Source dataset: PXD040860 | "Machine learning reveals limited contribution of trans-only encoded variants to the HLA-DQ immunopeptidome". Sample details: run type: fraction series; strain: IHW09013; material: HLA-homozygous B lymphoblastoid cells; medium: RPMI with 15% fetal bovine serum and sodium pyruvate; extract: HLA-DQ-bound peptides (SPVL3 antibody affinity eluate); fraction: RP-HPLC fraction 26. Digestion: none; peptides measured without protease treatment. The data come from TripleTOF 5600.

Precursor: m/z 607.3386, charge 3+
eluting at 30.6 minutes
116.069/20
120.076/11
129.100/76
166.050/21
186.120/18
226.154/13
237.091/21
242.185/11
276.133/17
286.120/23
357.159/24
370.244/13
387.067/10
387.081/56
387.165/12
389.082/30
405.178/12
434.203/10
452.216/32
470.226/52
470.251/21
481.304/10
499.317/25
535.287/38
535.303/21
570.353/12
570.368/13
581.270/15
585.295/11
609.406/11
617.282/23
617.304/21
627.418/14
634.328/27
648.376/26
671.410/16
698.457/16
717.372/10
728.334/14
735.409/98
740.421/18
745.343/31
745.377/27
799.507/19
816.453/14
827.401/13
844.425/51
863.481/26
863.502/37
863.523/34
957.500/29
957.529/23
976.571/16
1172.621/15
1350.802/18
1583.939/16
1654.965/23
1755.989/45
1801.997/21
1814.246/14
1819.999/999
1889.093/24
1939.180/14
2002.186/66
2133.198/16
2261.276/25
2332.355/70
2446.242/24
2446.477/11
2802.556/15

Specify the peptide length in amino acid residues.
16 amino acid residues.

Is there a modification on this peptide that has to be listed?
Yes. To be listed: cyclisation to pyroglutamate on the N-terminus and oxidation on M16.

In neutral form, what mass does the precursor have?
Evaluating 3 × (m/z − 1.00728) gives 1818.994 Da.

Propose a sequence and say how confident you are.
1) [Gln->pyro-Glu]-QTKEFQVLKSLGKLAM[Oxidation] 99%

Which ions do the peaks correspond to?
{"166.05": "y1", "237.09": "y2", "535.29": "y5", "648.38": "y6", "735.41": "y7", "863.50": "y8", "976.57": "y9", "1350.80": "y12", "740.42": "y13^2", "470.23": "b4", "617.28": "b5", "745.34": "b6", "844.43": "b7", "957.50": "b8", "1172.62": "b10", "1583.94": "b14", "1654.97": "b15", "671.41": "y7-CH4SO", "717.37": "y7-H2O", "799.51": "y8-CH4SO", "452.22": "b4-H2O", "728.33": "b6-NH3", "827.40": "b7-NH3", "470.25": "b8-H2O^2", "1820.00": "precursor", "370.24": "int GKLA", "387.17": "int EFQ-H2O", "405.18": "int EFQ"}

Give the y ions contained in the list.
y1, y2, y5, y6, y7, y8, y9, y12 and y13.